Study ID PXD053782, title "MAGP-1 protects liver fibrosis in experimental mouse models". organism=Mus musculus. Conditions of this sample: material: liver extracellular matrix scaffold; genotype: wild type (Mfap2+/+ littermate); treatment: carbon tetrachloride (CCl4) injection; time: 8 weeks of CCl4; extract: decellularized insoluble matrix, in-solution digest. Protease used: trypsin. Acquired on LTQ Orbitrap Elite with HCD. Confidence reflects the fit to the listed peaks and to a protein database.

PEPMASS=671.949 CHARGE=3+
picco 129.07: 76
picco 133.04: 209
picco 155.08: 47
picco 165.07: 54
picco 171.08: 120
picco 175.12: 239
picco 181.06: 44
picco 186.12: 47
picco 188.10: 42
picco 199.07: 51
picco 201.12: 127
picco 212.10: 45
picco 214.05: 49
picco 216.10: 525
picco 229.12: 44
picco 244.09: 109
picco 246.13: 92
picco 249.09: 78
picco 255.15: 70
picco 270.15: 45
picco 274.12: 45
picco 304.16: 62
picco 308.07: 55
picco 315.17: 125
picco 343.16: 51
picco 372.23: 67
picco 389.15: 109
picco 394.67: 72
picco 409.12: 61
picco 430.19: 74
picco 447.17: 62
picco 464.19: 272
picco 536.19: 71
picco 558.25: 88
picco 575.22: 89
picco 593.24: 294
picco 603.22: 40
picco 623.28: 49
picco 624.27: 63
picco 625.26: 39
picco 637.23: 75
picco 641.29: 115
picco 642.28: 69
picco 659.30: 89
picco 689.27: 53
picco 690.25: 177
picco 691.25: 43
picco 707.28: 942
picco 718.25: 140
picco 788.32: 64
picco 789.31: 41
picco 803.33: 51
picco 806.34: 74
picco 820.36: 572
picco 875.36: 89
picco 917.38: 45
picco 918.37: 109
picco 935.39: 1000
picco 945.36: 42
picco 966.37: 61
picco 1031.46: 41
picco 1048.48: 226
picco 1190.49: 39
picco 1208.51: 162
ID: TNVDQTM[Oxidation]C[Carbamidomethyl]LDINEC[Carbamidomethyl]ER (high, 99%)
Explained intensity: 84%; Bond coverage: 14 of 15; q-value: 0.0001; Species: Mus musculus
Assignments: 133.04 -> C(cam) immonium; 175.12 -> y(1); 188.10 -> a(2); 199.07 -> b(2)-NH3; 201.12 -> int(LD-CO); 216.10 -> b(2); 229.12 -> int(LD); 244.09 -> int(DQ); 246.13 -> int(C[Carbamidomethyl]L-CO); 249.09 -> int(TM[Oxidation]); 274.12 -> int(C[Carbamidomethyl]L); 304.16 -> y(2); 308.07 -> int(M[Oxidation]C[Carbamidomethyl]); 315.17 -> b(3); 343.16 -> int(VDQ); 389.15 -> int(C[Carbamidomethyl]LD); 409.12 -> int(TM[Oxidation]C[Carbamidomethyl]); 430.19 -> b(4); 447.17 -> y(3)-NH3; 464.19 -> y(3); 536.19 -> int(M[Oxidation]C[Carbamidomethyl]LD); 558.25 -> b(5); 575.22 -> y(4)-H2O; 593.24 -> y(4); 641.29 -> b(6)-H2O; 642.28 -> b(6)-NH3; 659.30 -> b(6); 689.27 -> y(5)-H2O; 690.25 -> y(5)-NH3; 707.28 -> y(5); 788.32 -> b(7)-H2O; 789.31 -> b(7)-NH3; 803.33 -> y(6)-NH3; 806.34 -> b(7); 820.36 -> y(6); 917.38 -> y(7)-H2O; 918.37 -> y(7)-NH3; 935.39 -> y(7); 966.37 -> b(8); 1048.48 -> y(8); 1190.49 -> y(9)-H2O; 1208.51 -> y(9)